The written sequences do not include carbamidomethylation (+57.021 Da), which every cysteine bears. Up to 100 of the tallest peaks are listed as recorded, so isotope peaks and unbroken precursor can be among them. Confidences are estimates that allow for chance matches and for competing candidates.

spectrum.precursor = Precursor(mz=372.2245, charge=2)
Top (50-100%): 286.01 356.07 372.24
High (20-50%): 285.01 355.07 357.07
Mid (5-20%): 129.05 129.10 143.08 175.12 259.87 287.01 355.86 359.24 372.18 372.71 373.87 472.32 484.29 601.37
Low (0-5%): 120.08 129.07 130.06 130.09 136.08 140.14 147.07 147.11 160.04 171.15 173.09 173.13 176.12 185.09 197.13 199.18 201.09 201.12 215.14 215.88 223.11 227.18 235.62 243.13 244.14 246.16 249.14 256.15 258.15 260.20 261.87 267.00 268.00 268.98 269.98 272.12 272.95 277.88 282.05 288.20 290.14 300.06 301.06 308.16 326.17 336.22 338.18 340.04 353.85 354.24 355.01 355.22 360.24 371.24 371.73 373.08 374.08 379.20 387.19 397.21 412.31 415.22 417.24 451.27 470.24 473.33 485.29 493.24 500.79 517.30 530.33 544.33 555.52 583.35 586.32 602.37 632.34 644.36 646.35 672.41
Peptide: AAEILAR [highly likely]
Monoisotopic mass: 742.4337 Da; Mass error: +1.0 ppm; Precursor neutral mass: 742.434 Da; Order taken from the database: none
Annotation: 143.08 = b(2)+ | 175.12 = y(1)+ | 176.12 = y(1)+ M+1 | 246.16 = y(2)+ | 272.12 = b(3)+ | 359.24 = y(3)+ | 472.32 = y(4)+ | 473.33 = y(4)+ M+1 | 583.35 = y(5)-H2O+ | 601.37 = y(5)+ | 602.37 = y(5)+ M+1 | 672.41 = y(6)+

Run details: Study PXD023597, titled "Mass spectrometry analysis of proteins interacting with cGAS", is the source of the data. The sample material stems from Homo sapiens. Experimental condition: strain: HEK293A; material: cell lysate immunoprecipitate; extract: S-protein agarose pull-down, SDS-PAGE gel slices, trypsin digest. Enzyme: trypsin. Instrument: LTQ Orbitrap Elite (fragmentation by HCD).